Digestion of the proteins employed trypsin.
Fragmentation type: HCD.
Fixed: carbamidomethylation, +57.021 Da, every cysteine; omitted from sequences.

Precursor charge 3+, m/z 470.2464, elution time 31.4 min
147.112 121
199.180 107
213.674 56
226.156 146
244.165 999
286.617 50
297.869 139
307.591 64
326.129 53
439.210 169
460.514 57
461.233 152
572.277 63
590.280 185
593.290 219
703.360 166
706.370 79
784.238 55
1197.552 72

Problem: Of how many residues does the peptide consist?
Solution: Residue count: 13.

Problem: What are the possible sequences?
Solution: HGMLPGLLEGQEK (almost certain, 99%)

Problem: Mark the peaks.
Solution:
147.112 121 y1
199.180 107 n/a
213.674 56 n/a
226.156 146 n/a
244.165 999 n/a
286.617 50 n/a
297.869 139 n/a
307.591 64 n/a
326.129 53 b3
439.210 169 b4
460.514 57 n/a
461.233 152 y4
572.277 63 y5-H2O
590.280 185 y5
593.290 219 b6
703.360 166 y6
706.370 79 b7
784.238 55 n/a
1197.552 72 n/a

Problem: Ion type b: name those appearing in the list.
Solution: b3, b4, b6 and b7.

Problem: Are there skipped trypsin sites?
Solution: No, none.

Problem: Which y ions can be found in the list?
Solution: y1, y4, y5 and y6.

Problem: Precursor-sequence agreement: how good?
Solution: Calculated m/z 470.2466 implies an error of -0.5 ppm.